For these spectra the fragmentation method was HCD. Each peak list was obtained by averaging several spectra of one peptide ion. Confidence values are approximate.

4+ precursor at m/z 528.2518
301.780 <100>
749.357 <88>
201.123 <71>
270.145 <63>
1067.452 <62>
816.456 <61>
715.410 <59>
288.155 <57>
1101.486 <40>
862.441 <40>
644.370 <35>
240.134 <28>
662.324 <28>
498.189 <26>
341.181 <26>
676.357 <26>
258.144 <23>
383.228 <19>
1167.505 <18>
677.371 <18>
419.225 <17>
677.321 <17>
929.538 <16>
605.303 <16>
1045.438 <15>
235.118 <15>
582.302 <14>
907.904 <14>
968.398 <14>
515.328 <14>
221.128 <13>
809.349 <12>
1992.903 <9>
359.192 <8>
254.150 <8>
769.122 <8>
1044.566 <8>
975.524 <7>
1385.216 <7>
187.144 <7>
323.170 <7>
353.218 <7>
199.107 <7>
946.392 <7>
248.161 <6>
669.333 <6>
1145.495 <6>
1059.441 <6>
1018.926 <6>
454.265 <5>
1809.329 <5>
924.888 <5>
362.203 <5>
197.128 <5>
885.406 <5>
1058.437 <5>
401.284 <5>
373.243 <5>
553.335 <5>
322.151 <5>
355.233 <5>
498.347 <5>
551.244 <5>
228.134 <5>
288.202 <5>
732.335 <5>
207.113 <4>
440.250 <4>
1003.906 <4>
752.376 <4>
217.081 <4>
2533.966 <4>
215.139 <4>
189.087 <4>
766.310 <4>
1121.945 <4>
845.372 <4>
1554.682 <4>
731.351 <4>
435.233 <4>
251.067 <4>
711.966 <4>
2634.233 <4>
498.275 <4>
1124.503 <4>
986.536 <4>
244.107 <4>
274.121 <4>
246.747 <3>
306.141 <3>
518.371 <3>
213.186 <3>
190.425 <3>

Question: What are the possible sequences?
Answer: PHSLFSTDT[Phospho]DLTAENLLR
Reliability: good, 85%
Competing matches: PHSLFST[Phospho]DTDLTAENLLR - speculative, 10%
The doubt is over which residue is modified.

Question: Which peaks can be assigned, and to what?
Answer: 288.202 is y(2) | 401.284 is y(3) | 515.328 is y(4) | 644.370 is y(5) | 715.410 is y(6) | 816.456 is y(7) | 929.538 is y(8) | 1044.566 is y(9) | 235.118 is b(2) | 322.151 is b(3) | 435.233 is b(4) | 582.302 is b(5) | 669.333 is b(6) | 885.406 is b(8) | 752.376 is b(7)-18

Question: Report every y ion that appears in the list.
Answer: y2, y3, y4, y5, y6, y7, y8 and y9.